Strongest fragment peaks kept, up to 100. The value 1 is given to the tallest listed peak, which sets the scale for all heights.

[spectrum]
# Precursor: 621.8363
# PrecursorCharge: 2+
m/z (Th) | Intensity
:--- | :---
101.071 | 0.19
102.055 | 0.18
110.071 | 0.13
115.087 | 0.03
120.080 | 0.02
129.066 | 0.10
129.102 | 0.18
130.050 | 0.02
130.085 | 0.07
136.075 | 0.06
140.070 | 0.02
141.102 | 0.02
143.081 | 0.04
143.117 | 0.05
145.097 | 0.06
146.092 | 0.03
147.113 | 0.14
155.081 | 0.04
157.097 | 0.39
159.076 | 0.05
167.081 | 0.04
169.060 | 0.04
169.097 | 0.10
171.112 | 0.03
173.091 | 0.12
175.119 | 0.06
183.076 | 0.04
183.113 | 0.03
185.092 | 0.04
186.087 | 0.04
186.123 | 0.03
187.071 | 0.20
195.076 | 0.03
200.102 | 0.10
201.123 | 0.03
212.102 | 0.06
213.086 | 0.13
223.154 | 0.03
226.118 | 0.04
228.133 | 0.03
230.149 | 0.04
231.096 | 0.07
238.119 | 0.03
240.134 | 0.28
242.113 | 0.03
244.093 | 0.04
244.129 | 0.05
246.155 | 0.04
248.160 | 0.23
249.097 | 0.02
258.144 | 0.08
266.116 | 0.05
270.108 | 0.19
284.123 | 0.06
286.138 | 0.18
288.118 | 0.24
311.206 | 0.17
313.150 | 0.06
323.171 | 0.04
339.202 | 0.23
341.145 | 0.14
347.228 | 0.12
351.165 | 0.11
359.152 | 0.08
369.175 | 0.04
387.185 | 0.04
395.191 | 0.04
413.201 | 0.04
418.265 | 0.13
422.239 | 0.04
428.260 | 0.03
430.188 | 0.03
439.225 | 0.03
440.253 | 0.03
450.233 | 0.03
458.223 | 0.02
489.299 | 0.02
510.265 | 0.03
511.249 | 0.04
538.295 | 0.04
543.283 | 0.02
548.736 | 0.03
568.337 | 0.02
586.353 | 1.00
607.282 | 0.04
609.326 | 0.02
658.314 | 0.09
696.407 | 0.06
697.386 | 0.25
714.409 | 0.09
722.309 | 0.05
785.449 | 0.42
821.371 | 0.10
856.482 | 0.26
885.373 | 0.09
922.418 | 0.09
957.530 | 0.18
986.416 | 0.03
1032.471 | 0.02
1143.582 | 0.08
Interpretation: VGETAAQPAAVTK
P(correct): 0.99
Chemical formula: C53H91N15O19 | Mass error: -2.8 ppm | Cleavages seen: 12 of 12 | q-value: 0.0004 | Observed mass: 1241.658 Da
Marked peaks: y6 at 586.35, y8 at 785.45, b2 at 157.10, int PAA at 240.13, y9 at 856.48, y7-NH3 at 697.39, int GET at 288.12, int PAAV at 339.20, y2 at 248.16, int GE at 187.07, int GET-H2O at 270.11, imm(Q) at 101.07, a2 at 129.10, y10 at 957.53, b3 at 286.14, imm(E) at 102.06, y1 at 147.11, int ET-H2O at 213.09, y4 at 418.27, y3 at 347.23, int TA at 173.09, int PA at 169.10, int AQ at 200.10, y7 at 714.41, int GETA at 359.15, y12 at 1143.58, a3 at 258.14, y1-NH3 at 130.09, int ET at 231.10, int TA-CO at 145.10, y7-H2O at 696.41, int AV-CO at 143.12, int GE-CO at 159.08, int TAA at 244.13, b4 at 387.19, int QP at 226.12, y2-H2O at 230.15, int GE-H2O at 169.06, b4-H2O at 369.18, int TA-H2O at 155.08, int AA at 143.08, b6-H2O at 511.25, int AV at 171.11, int VT-H2O at 183.11, int VT at 201.12, int AA-CO at 115.09, int PA-CO at 141.10, y6-H2O at 568.34, y5 at 489.30, b5 at 458.22

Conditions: Peptides were generated by digestion with trypsin. Spectrometer: Q Exactive. The peak lists were processed by MaxQuant, which moves fragments of known charge to their 1+ m/z.